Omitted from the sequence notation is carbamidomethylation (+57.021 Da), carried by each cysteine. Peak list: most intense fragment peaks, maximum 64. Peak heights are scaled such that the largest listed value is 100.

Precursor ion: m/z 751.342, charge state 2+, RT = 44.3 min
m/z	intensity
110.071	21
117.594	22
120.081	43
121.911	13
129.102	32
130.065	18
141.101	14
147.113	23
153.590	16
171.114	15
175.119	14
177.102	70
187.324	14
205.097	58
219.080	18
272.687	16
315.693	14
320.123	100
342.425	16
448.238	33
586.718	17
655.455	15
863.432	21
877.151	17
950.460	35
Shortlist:
1. GFDMTSGSATVTAEK	fairly high, 90%
Bond coverage: 6 of 14
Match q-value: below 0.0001
Neutral mass: 1500.669 Da
Stretches of unproven order: G1-F2, M4-T5, G7-V11, T12-E14
Ions assigned:
110.071	21	n/a
117.594	22	n/a
120.081	43	imm F
121.911	13	n/a
129.102	32	y1-H2O
130.065	18	n/a
141.101	14	n/a
147.113	23	y1
153.590	16	n/a
171.114	15	n/a
175.119	14	n/a
177.102	70	a2
187.324	14	n/a
205.097	58	b2
219.080	18	n/a
272.687	16	n/a
315.693	14	n/a
320.123	100	b3
342.425	16	n/a
448.238	33	y4
586.718	17	n/a
655.455	15	n/a
863.432	21	y9
877.151	17	n/a
950.460	35	y10

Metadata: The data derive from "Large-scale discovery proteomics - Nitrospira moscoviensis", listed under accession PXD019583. The biological material was derived from Nitrospira moscoviensis. Enzyme: trypsin. Acquisition was done on Q Exactive.